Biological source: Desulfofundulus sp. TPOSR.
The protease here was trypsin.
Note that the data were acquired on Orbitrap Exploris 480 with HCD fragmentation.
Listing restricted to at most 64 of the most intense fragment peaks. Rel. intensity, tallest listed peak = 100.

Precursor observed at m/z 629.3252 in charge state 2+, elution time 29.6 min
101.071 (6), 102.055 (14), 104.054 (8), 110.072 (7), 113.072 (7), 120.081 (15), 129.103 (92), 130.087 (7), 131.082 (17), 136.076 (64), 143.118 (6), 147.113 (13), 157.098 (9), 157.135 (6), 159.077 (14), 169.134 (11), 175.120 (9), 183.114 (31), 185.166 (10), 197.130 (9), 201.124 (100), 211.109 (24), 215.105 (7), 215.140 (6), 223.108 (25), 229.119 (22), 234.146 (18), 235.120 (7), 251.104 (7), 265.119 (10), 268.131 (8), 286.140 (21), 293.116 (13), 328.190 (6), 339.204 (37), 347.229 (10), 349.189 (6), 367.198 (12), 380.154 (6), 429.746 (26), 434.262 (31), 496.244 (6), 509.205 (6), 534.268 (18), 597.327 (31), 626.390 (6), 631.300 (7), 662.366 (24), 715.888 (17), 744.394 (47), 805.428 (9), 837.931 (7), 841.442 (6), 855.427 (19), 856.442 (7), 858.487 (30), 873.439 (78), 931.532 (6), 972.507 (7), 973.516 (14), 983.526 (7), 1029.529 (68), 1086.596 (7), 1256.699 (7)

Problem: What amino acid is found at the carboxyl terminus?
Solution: Lysine, written K.

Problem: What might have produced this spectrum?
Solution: EVGVEFYSLSK - 99%

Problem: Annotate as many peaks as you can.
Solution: a(1)+ 102.055, immonium F 120.081, y(1)-H2O+ 129.103, y(1)-NH3+ 130.087, immonium Y 136.076, y(1)+ 147.113, int(VG) 157.098, a(2)+ 201.124, b(2)-H2O+ 211.109, int(YS-CO) 223.108, b(2)+ 229.119, y(2)+ 234.146, int(YS) 251.104, b(3)-H2O+ 268.131, b(3)+ 286.140, y(3)+ 347.229, b(4)-H2O+ 367.198, y(4)+ 434.262, b(5)-H2O+ 496.244, y(5)+ 597.327, y(6)+ 744.394, y(7)-H2O+ 855.427, y(7)+ 873.439, y(8)+ 972.507, y(9)+ 1029.529

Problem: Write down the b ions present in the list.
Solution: b2 and b3.

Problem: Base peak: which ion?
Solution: The peak at m/z 201.124 comes from a(2)+, that is, the first 2 residues (EV), charge 1+, minus CO.